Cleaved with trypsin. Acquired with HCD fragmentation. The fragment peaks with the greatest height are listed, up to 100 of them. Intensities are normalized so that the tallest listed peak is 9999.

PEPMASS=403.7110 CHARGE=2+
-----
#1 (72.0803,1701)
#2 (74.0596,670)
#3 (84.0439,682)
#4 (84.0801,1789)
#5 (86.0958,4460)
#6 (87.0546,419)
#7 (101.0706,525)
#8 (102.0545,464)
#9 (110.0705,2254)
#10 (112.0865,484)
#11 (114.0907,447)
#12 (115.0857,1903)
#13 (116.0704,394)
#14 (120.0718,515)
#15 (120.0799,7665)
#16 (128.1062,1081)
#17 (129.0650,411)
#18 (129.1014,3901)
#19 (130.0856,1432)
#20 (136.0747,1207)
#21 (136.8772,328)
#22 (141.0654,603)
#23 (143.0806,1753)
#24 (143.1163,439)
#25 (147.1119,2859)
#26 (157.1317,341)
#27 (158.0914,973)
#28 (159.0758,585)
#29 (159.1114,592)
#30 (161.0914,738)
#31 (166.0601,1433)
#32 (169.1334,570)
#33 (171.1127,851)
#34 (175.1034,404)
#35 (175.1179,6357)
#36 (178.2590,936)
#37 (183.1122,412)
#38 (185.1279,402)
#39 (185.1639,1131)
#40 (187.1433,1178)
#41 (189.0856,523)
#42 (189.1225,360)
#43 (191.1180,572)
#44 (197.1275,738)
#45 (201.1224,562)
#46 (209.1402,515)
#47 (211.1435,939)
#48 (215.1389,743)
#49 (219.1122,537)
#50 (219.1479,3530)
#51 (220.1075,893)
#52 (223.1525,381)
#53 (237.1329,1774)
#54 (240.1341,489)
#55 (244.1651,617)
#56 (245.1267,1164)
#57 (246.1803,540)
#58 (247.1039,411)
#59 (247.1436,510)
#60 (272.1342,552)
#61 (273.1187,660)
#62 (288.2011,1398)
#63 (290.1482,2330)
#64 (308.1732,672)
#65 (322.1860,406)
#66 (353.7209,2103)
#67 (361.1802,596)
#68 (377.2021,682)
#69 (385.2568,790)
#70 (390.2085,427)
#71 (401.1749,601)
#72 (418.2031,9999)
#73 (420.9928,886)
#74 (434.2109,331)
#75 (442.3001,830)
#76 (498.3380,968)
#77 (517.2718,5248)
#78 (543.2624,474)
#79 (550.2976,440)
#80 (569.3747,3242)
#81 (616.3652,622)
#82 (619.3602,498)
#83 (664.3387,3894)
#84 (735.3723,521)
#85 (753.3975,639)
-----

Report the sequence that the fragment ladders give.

Precursor at m/z 403.7110 and 2+, hence neutral mass 805.407 Da.

The y series goes from the C-terminus, and its starting value is water plus a proton (19.018):
y1 175.1179: +156.1001 = R
y? 361.1802: +186.0623 = a gap consistent with W, or A + D, or E + G
y? 418.2031: +57.0229 = G
y? 664.3387: +246.1356 = a gap consistent with F + V
y? 735.3723: +71.0336 = A
Subtracting the last y ion from MH+: 71.04 = A

With a proton (1.007) as the starting point, the b ladder from the N-terminus reads:
b2 143.0806: +142.0733 = maybe A + A
b3 290.1482: +147.0676 = F
b? 517.2718: +227.1236 = a gap consistent with A + R, or L/I + N, or Q + V
From the last b ion to the whole peptide (MH+ - H2O): 271.13 = a gap consistent with D + R

The complement of y 418.2031 lies 99.07 from b 290.1482: V
The complement of y 361.1802 lies 71.03 from b 517.2718: A
The complement of y 175.1179 lies 115.03 from b 517.2718: D

Result: AAFVGADR, 805.408 Da (calculated).

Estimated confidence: 0.99
Fragment ions: 72.0803 [Imm-V], 101.0706 [int. GA-CO], 112.0865 [Imm-R-NH3], 115.0857 [a2], 120.0799 [Imm-F], 129.0650 [int. GA], 143.0806 [b2], 158.0914 [y1-NH3], 175.1179 [y1], 191.1180 [int. AF-CO], 219.1122 [int. AF], 219.1479 [int. FV-CO], 247.1436 [int. FV], 272.1342 [b3-H2O], 273.1187 [y2-NH3], 290.1482 [b3], 361.1802 [y3], 401.1749 [y4-NH3], 418.2031 [y4], 517.2718 [b6], 664.3387 [y6], 735.3723 [y7]